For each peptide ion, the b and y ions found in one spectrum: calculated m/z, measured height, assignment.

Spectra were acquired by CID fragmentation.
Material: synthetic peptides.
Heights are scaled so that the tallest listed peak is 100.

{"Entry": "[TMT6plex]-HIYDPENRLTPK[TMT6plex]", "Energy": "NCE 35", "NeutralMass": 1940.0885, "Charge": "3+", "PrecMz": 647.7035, "Mz": [367.23, 376.28, 473.33, 479.31, 480.31, 574.38, 592.35, 627.83, 687.46, 731.40, 758.40, 787.94, 984.50], "rel_int": [3, 1, 3, 16, 5, 2, 100, 2, 2, 2, 64, 4, 3], "annotation": ["b1", "y1", "y2", "y6^2", "b2", "y3", "y8^2", "b8^2", "y4", "y10^2", "b4", "y11^2", "b6"]}

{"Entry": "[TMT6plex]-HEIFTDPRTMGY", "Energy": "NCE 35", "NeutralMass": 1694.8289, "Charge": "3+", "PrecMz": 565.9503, "Mz": [182.08, 239.10, 248.64, 305.18, 362.68, 367.23, 378.72, 420.19, 429.24, 471.19, 486.75, 496.27, 535.28, 544.25, 609.36, 613.33, 663.85, 724.34, 729.37, 756.42, 757.88, 839.37, 857.47, 940.42, 972.50, 1069.55, 1087.49], "rel_int": [2, 3, 3, 15, 8, 5, 17, 14, 9, 7, 100, 14, 6, 19, 27, 5, 2, 70, 15, 6, 15, 9, 1, 13, 7, 2, 7], "annotation": ["y1", "y2", "b2^2", "b3^2", "y6^2", "b1", "b4^2", "y7^2", "b5^2", "y4", "b6^2", "b2", "b7^2", "y9^2", "b3", "b8^2", "b9^2", "y6", "b10^2", "b4", "b11^2", "y7", "b5", "y8", "b6", "b7", "y9"]}

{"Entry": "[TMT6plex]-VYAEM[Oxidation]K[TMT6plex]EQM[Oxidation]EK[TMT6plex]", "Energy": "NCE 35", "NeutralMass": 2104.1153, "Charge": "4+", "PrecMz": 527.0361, "Mz": [326.68, 376.28, 390.71, 422.91, 455.23, 471.92, 492.30, 505.32, 514.94, 538.61, 563.34, 592.97, 598.84, 633.86, 652.35, 663.36, 692.38, 707.38, 727.39, 771.90, 780.41, 800.91, 807.42, 839.42, 909.45], "rel_int": [16, 31, 9, 5, 7, 15, 44, 100, 28, 11, 17, 7, 22, 34, 37, 36, 9, 39, 22, 5, 10, 1, 3, 1, 5], "annotation": ["y3^2", "y1", "y4^2", "y6^3", "y5^2", "y7^3", "b2", "y2", "y8^3", "y9^3", "b3", "y10^3", "b6^2", "y6^2", "y3", "b7^2", "b4", "y7^2", "b8^2", "y8^2", "y4", "b9^2", "y9^2", "b5", "y5"]}

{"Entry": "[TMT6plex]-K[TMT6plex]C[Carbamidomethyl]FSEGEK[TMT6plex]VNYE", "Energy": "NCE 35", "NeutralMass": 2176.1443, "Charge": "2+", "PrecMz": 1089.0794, "Mz": [584.32, 587.43, 715.85, 747.46, 827.47, 877.00, 881.49, 894.53, 934.02, 981.56, 1010.54, 1015.55, 1067.56, 1110.60, 1167.62, 1196.60, 1283.63, 1296.67, 1430.70, 1590.73, 1653.92], "rel_int": [1, 19, 24, 5, 64, 59, 22, 10, 100, 9, 32, 61, 33, 24, 5, 5, 8, 23, 4, 8, 1], "annotation": ["b6^2", "b1", "y10^2", "b2", "b8^2", "b9^2", "y5", "b3", "b10^2", "b4", "y6", "b11^2", "y7", "b5", "b6", "y8", "y9", "b7", "y10", "y11", "b8"]}

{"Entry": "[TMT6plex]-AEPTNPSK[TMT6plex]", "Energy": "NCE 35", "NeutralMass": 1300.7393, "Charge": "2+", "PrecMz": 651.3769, "Mz": [301.21, 376.28, 430.25, 436.76, 463.31, 501.28, 527.30, 560.36, 628.35, 674.40, 742.39, 775.45, 839.45, 872.50, 926.48, 1001.55], "rel_int": [18, 14, 67, 2, 3, 2, 3, 45, 44, 6, 34, 3, 2, 100, 6, 9], "annotation": ["b1", "y1", "b2", "y6^2", "y2", "y7^2", "b3", "y3", "b4", "y4", "b5", "y5", "b6", "y6", "b7", "y7"]}

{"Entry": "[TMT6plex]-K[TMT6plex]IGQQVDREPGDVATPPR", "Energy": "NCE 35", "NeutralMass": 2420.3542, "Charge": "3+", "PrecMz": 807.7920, "Mz": [350.76, 369.22, 507.33, 541.31, 556.86, 587.43, 597.81, 614.38, 640.38, 655.33, 692.43, 700.51, 704.86, 755.40, 756.95, 757.53, 768.89, 833.99, 861.43, 885.59, 891.50, 909.48, 917.97, 941.03, 976.55, 1013.65, 1027.08, 1038.52, 1112.72, 1124.13, 1227.75], "rel_int": [1, 4, 3, 2, 3, 5, 25, 8, 47, 1, 9, 3, 2, 4, 11, 11, 3, 2, 4, 2, 100, 16, 4, 3, 8, 4, 9, 4, 2, 6, 19], "annotation": ["b2^2", "y3", "b5^2", "y5", "b6^2", "b1", "y11^2", "b7^2", "y6", "y12^2", "b8^2", "b2", "y13^2", "y7", "b9^2", "b3", "y14^2", "b11^2", "y16^2", "b4", "b12^2", "y9", "y17^2", "b13^2", "b14^2", "b5", "b15^2", "y10", "b6", "b17^2", "b7"]}

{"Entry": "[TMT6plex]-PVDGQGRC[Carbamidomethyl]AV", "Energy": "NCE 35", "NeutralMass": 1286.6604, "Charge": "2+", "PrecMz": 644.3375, "Mz": [426.29, 470.26, 505.26, 541.32, 550.28, 562.28, 585.80, 598.34, 690.34, 726.40, 747.36, 783.42, 862.38, 961.45], "rel_int": [7, 13, 2, 95, 10, 3, 11, 8, 1, 7, 100, 2, 6, 2], "annotation": ["b2", "b7^2", "y4", "b3", "b8^2", "y5", "b9^2", "b4", "y6", "b5", "y7", "b6", "y8", "y9"]}

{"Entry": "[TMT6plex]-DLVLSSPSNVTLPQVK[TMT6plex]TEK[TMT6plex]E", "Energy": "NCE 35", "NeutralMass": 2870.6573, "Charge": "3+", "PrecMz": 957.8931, "Mz": [345.20, 458.28, 505.32, 546.84, 557.35, 596.37, 634.36, 660.40, 670.43, 708.93, 735.41, 757.47, 765.47, 815.99, 844.50, 865.53, 922.55, 941.55, 966.06, 1014.59, 1028.58, 1058.11, 1069.14, 1092.67, 1101.62, 1119.66, 1142.63, 1158.16, 1184.18, 1191.73, 1207.70, 1241.69, 1264.24, 1319.79, 1342.74, 1416.85, 1455.83, 1529.93, 1630.98], "rel_int": [20, 22, 10, 5, 46, 5, 5, 2, 42, 76, 15, 30, 21, 13, 41, 8, 5, 3, 2, 57, 6, 24, 12, 24, 40, 3, 11, 41, 12, 9, 16, 13, 11, 4, 10, 100, 15, 8, 9], "annotation": ["b1", "b2", "y2", "y5^2", "b3", "y6^2", "y3", "y7^2", "b4", "y8^2", "y4", "b5", "y9^2", "y10^2", "b6", "y11^2", "y12^2", "b7", "y13^2", "y14^2", "b8", "y15^2", "b16^2", "y5", "y16^2", "b17^2", "b9", "y17^2", "b18^2", "y6", "y18^2", "b10", "y19^2", "y7", "b11", "y8", "b12", "y9", "y10"]}

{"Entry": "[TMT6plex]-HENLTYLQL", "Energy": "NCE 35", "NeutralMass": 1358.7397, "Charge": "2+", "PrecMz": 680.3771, "Mz": [260.16, 373.24, 412.73, 494.26, 496.27, 536.31, 550.80, 610.31, 614.83, 637.36, 723.40, 824.45, 987.51, 1100.59], "rel_int": [5, 4, 3, 13, 1, 6, 30, 1, 100, 3, 6, 11, 16, 23], "annotation": ["y2", "y3", "b5^2", "b6^2", "b2", "y4", "b7^2", "b3", "b8^2", "y5", "b4", "b5", "b6", "b7"]}

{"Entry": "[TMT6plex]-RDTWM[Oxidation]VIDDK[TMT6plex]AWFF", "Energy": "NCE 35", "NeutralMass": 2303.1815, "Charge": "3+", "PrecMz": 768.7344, "Mz": [251.15, 313.15, 468.23, 501.30, 517.77, 570.27, 574.31, 579.30, 602.35, 631.82, 635.84, 685.37, 689.34, 867.97, 903.48, 927.53, 996.52, 1034.53, 1042.56, 1157.58, 1270.67], "rel_int": [7, 14, 21, 14, 14, 7, 21, 21, 100, 71, 14, 14, 79, 14, 50, 43, 57, 7, 57, 29, 7], "annotation": ["b2^2", "y2", "b5^2", "b2", "b6^2", "y4", "b7^2", "y7^2", "b3", "b8^2", "y8^2", "y9^2", "b9^2", "b10^2", "b11^2", "y5", "b12^2", "b6", "y6", "y7", "y8"]}

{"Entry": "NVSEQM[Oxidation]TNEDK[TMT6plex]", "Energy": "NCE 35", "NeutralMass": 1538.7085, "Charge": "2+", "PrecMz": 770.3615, "Mz": [376.28, 430.19, 491.30, 555.77, 558.25, 620.35, 663.81, 705.29, 713.34, 734.39, 806.33, 835.44, 920.38, 982.47, 1049.42, 1110.53, 1164.45, 1239.57, 1326.60], "rel_int": [19, 3, 25, 14, 9, 22, 100, 10, 14, 24, 4, 25, 2, 19, 7, 18, 9, 5, 12], "annotation": ["y1", "b4", "y2", "y7^2", "b5", "y3", "y9^2", "b6", "y10^2", "y4", "b7", "y5", "b8", "y6", "b9", "y7", "b10", "y8", "y9"]}

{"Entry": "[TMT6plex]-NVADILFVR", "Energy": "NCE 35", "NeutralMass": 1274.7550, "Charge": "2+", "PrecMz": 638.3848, "Mz": [274.19, 344.21, 421.26, 443.28, 514.32, 534.34, 629.35, 647.42, 742.43, 762.45, 833.49, 855.51, 932.56, 1002.58, 1101.65], "rel_int": [2, 13, 3, 10, 6, 3, 92, 100, 23, 6, 19, 29, 14, 21, 11], "annotation": ["y2", "b1", "y3", "b2", "b3", "y4", "b4", "y5", "b5", "y6", "y7", "b6", "y8", "b7", "b8"]}

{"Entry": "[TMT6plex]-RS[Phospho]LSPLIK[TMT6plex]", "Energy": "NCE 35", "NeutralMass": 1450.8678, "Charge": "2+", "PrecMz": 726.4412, "Mz": [376.28, 377.20, 386.27, 393.77, 482.26, 489.36, 533.81, 538.81, 553.27, 602.44, 666.35, 699.50, 753.39, 786.53, 850.44, 899.61, 963.52, 1066.61, 1076.61], "rel_int": [48, 8, 22, 7, 1, 13, 3, 9, 3, 8, 4, 100, 9, 29, 3, 22, 9, 10, 35], "annotation": ["y1", "b4^2", "b1", "y5^2", "b6^2", "y2", "y7^2", "b7^2", "b2", "y3", "b3", "y4", "b4", "y5", "b5", "y6", "b6", "y7", "b7"]}

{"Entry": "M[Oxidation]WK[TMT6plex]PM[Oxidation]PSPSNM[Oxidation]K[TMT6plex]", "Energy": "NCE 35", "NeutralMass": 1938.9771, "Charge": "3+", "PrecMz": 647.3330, "Mz": [262.16, 319.18, 334.12, 346.19, 362.70, 376.28, 394.72, 411.22, 454.74, 468.24, 503.27, 516.76, 523.31, 560.28, 576.78, 608.81, 625.31, 637.35, 691.38, 709.34, 724.39, 782.86, 788.43, 803.94, 821.44, 908.47, 935.47, 1005.52, 1032.52, 1119.55, 1249.61], "rel_int": [1, 1, 5, 13, 1, 11, 1, 55, 3, 22, 44, 4, 7, 91, 5, 6, 100, 34, 51, 6, 6, 4, 2, 14, 66, 3, 16, 19, 1, 15, 4], "annotation": ["y2^2", "y3^2", "b2", "b3^2", "y4^2", "y1", "b4^2", "y5^2", "y6^2", "b5^2", "y7^2", "b6^2", "y2", "b7^2", "y8^2", "b8^2", "y9^2", "y3", "b3", "b10^2", "y4", "b11^2", "b4", "y10^2", "y5", "y6", "b5", "y7", "b6", "b7", "y9"]}